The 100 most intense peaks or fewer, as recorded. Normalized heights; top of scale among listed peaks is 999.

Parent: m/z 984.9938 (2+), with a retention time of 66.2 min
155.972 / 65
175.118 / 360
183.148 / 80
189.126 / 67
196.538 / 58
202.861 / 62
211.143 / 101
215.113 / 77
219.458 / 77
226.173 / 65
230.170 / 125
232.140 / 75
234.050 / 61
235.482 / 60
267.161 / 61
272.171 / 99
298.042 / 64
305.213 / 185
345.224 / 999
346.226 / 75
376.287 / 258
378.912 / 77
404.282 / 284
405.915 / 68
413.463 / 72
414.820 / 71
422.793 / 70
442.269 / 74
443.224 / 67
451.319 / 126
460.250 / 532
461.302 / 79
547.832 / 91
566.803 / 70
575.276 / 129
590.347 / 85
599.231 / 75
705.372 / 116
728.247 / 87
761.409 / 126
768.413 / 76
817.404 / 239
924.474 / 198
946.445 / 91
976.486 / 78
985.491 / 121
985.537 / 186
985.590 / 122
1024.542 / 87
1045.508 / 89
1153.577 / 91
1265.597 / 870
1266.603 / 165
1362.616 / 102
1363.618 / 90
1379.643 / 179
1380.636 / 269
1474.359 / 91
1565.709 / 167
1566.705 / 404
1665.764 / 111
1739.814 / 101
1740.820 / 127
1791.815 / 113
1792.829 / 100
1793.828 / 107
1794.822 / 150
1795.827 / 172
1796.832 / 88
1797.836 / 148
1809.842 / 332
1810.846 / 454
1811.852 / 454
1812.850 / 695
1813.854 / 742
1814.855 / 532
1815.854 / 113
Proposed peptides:
  (+304.21)-VGENGYVEIEDDIGR (confidence 99%)
Theoretical neutral mass: 1967.9761 Da | Matched intensity: 43% | Bond coverage: 13 of 14 | Precursor neutral mass: 1967.973 Da
Peak identities: 175.118 is y1, 215.113 is y2-NH3, 232.140 is y2, 305.213 is intact tag, 345.224 is y3, 346.226 is y3 isotope, 376.287 is a1, 404.282 is b1, 443.224 is y4-NH3, 460.250 is y4, 461.302 is b2, 575.276 is y5, 590.347 is b3, 761.409 is b5, 817.404 is y7, 924.474 is b6, 946.445 is y8, 976.486 is p-NH3++, 1045.508 is y9, 1265.597 is y11, 1266.603 is y11 isotope, 1362.616 is y12-NH3, 1363.618 is y12-NH3 isotope, 1379.643 is y12, 1380.636 is y12 isotope, 1565.709 is y14

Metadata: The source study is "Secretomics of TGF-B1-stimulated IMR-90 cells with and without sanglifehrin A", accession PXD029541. The sample originates from Homo sapiens. The study asks whether the natural product sanglifehrin A, which targets the collagen chaperone cyclophilin B, reduces collagen secretion by activated myofibroblasts. The secreted proteins of TGF-beta1-stimulated IMR-90 lung fibroblasts, with and without sanglifehrin A, were profiled by TMT-labelled quantitative proteomics. Each run holds a fraction of one multiplexed pool. Sample details: strain: IMR-90; material: lung fibroblast culture supernatant (secretome); method: TMT multiplexed, Orbitrap Fusion Lumos; extract: tryptic peptides. The protease used was trypsin.